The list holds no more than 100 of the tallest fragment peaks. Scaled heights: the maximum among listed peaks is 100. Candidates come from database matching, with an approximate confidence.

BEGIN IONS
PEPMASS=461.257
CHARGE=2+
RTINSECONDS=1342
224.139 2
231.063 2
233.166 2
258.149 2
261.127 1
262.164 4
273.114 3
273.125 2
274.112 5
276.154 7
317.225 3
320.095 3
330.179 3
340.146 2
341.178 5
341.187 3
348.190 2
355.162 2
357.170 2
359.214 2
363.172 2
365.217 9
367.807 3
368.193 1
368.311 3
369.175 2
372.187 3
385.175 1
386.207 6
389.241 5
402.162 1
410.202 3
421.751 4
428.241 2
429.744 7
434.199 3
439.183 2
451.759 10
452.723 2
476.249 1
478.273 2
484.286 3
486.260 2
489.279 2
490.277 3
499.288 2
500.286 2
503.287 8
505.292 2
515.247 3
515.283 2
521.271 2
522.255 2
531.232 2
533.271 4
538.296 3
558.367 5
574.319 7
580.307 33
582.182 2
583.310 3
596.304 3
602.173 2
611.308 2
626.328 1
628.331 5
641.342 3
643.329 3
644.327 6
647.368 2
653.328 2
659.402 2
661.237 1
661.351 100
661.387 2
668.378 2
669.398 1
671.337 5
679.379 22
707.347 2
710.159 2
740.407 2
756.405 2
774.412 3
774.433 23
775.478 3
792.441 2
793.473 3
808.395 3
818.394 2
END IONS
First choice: FISANIEK (confidence 0.99)
Modifications: none
Bond coverage: 6 of 7
Protein's organism: Brucella abortus
Neutral mass: 920.499 Da
Residues whose order the peaks leave open: E7-K8
Fragment annotation: a2 at 233.166; y2-H2O at 258.149; y2 at 276.154; b3-H2O at 330.179; b3 at 348.190; y3 at 389.241; y4-NH3 at 486.260; y4 at 503.287; b5 at 533.271; y5 at 574.319; y6-NH3 at 644.327; y6 at 661.351; y7 at 774.433
Looks chimeric with: QLVSQFAK/2 at m/z 460.76, with y3 at 365.217; y5 at 580.307; y6 at 679.379; b7 at 774.412

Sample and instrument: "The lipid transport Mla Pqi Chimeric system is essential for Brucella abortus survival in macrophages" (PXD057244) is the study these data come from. Biological source: Brucella abortus. Recorded for this sample: material: cell lysate; extract: Strep-tag affinity pull-down of MpcA (MagStrep XT beads). Digested with trypsin. Measurements were performed with timsTOF Pro as the instrument.